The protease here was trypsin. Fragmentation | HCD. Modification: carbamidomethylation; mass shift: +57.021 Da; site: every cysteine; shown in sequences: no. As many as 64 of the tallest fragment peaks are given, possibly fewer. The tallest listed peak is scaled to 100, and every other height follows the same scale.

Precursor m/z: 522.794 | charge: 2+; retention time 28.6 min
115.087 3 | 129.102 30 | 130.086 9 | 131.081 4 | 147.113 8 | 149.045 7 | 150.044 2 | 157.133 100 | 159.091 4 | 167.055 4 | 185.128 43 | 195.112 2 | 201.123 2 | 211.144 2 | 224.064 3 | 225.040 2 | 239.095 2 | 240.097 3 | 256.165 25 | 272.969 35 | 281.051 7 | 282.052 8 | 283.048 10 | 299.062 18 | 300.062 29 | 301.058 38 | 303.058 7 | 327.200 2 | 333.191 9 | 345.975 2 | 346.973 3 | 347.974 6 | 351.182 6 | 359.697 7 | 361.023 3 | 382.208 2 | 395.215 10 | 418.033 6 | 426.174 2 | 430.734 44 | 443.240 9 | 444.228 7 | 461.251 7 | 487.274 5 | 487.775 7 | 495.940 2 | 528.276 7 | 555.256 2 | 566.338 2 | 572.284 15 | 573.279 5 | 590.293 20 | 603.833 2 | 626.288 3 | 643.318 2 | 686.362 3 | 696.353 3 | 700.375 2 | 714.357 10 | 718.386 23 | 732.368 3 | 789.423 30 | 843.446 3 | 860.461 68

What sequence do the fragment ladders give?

In neutral form, the 2+ precursor at m/z 522.794 has a mass of 1043.573 Da.

Stepping through the y ions from the C-terminus, beginning from water plus a proton (19.018):
y1 147.113: +128.095 = K
y2 333.191: +186.078 = W
y3 461.251: +128.060 = Q
y4 590.293: +129.042 = E
y5 718.386: +128.093 = K
y6 789.423: +71.037 = A
y7 860.461: +71.038 = A
The whole peptide (MH+) lies 184.12 above the last y ion, matching a gap (could be A + L/I, in either order)

From the N-terminus, the b series, with one proton (1.007) as its origin:
b2 185.128: +184.121 = a gap (could be A + L/I, in either order)
b3 256.165: +71.037 = A
b4 327.200: +71.035 = A

So far the sequence reads <gap 184.121>AAKEQWK, with masses in place of the unread parts.

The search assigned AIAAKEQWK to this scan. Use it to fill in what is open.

184.121: AI, 184.121 by calculation
The whole peptide comes to 1043.576 Da, against 1043.573 measured.

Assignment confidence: very high
Annotation:
y1-H2O 129.102
y1-NH3 130.086
y1 147.113
a2 157.133
immonium W 159.091
b2 185.128
b3 256.165
b4 327.200
y2 333.191
y5-NH3++ 351.182
y5++ 359.697
y6++ 395.215
y7++ 430.734
y3-H2O 443.240
y3-NH3 444.228
y3 461.251
y8++ 487.274
y4-H2O 572.284
y4 590.293
y5-H2O 700.375
y5 718.386
y6 789.423
y7 860.461